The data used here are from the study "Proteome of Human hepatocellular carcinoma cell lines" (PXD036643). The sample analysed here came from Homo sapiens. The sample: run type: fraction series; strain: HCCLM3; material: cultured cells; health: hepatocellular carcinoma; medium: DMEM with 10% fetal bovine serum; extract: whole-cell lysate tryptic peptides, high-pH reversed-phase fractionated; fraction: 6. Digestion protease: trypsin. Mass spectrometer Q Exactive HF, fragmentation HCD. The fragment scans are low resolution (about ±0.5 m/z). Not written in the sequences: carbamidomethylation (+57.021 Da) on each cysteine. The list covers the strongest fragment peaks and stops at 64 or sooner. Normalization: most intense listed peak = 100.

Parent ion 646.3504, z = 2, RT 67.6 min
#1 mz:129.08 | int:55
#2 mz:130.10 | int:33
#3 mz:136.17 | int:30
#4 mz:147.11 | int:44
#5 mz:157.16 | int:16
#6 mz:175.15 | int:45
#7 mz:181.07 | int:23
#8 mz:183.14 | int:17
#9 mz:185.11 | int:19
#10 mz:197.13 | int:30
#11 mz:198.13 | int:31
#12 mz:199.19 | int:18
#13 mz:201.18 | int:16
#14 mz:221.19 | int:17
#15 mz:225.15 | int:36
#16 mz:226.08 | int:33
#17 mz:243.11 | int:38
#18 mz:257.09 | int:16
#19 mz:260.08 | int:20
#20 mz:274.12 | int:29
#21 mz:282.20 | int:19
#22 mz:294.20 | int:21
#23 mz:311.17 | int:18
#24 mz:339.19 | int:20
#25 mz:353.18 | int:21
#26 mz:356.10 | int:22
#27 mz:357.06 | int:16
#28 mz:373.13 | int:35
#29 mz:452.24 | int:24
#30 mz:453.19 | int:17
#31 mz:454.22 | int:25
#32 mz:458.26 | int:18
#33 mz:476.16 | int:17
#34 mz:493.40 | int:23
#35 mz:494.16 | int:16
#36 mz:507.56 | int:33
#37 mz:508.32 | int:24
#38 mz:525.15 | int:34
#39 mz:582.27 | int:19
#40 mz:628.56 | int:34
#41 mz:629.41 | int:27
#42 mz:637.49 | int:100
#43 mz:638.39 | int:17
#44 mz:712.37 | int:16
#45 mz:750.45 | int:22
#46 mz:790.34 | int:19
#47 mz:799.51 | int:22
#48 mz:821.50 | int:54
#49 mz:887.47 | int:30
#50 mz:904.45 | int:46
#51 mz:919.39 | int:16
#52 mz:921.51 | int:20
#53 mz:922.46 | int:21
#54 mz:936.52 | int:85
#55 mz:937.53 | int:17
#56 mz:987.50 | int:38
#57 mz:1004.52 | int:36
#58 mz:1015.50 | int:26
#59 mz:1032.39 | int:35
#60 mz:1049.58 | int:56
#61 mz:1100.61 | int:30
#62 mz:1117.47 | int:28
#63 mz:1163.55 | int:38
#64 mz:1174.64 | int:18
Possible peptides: {"QNLDALLNQLK + a sodium ion in place of a proton (+21.982 Da) (site open)": "90%"}
Protein match: Cytoplasmic dynein 1 heavy chain 1 (DYNC1H1, Q14204); Position in protein: 1361-1371; Species: Homo sapiens
Labelled peaks:
#1 mz:129.08 | int:55 | label:y1-H2O
#2 mz:130.10 | int:33 | label:?
#3 mz:136.17 | int:30 | label:?
#4 mz:147.11 | int:44 | label:y1
#5 mz:157.16 | int:16 | label:?
#6 mz:175.15 | int:45 | label:?
#7 mz:181.07 | int:23 | label:?
#8 mz:183.14 | int:17 | label:?
#9 mz:185.11 | int:19 | label:?
#10 mz:197.13 | int:30 | label:?
#11 mz:198.13 | int:31 | label:?
#12 mz:199.19 | int:18 | label:?
#13 mz:201.18 | int:16 | label:?
#14 mz:221.19 | int:17 | label:?
#15 mz:225.15 | int:36 | label:b2-H2O
#16 mz:226.08 | int:33 | label:?
#17 mz:243.11 | int:38 | label:b2
#18 mz:257.09 | int:16 | label:?
#19 mz:260.08 | int:20 | label:y2
#20 mz:274.12 | int:29 | label:?
#21 mz:282.20 | int:19 | label:?
#22 mz:294.20 | int:21 | label:?
#23 mz:311.17 | int:18 | label:?
#24 mz:339.19 | int:20 | label:b3-NH3
#25 mz:353.18 | int:21 | label:?
#26 mz:356.10 | int:22 | label:b3
#27 mz:357.06 | int:16 | label:?
#28 mz:373.13 | int:35 | label:?
#29 mz:452.24 | int:24 | label:?
#30 mz:453.19 | int:17 | label:?
#31 mz:454.22 | int:25 | label:?
#32 mz:458.26 | int:18 | label:?
#33 mz:476.16 | int:17 | label:b4-NH3
#34 mz:493.40 | int:23 | label:?
#35 mz:494.16 | int:16 | label:?
#36 mz:507.56 | int:33 | label:?
#37 mz:508.32 | int:24 | label:?
#38 mz:525.15 | int:34 | label:?
#39 mz:582.27 | int:19 | label:y10²⁺
#40 mz:628.56 | int:34 | label:?
#41 mz:629.41 | int:27 | label:?
#42 mz:637.49 | int:100 | label:precursor-H2O²⁺
#43 mz:638.39 | int:17 | label:?
#44 mz:712.37 | int:16 | label:?
#45 mz:750.45 | int:22 | label:?
#46 mz:790.34 | int:19 | label:b7
#47 mz:799.51 | int:22 | label:y7
#48 mz:821.50 | int:54 | label:?
#49 mz:887.47 | int:30 | label:b8-NH3
#50 mz:904.45 | int:46 | label:b8
#51 mz:919.39 | int:16 | label:?
#52 mz:921.51 | int:20 | label:?
#53 mz:922.46 | int:21 | label:?
#54 mz:936.52 | int:85 | label:y8
#55 mz:937.53 | int:17 | label:y8 M+1
#56 mz:987.50 | int:38 | label:?
#57 mz:1004.52 | int:36 | label:?
#58 mz:1015.50 | int:26 | label:b9-NH3
#59 mz:1032.39 | int:35 | label:b9
#60 mz:1049.58 | int:56 | label:y9
#61 mz:1100.61 | int:30 | label:?
#62 mz:1117.47 | int:28 | label:?
#63 mz:1163.55 | int:38 | label:y10
#64 mz:1174.64 | int:18 | label:?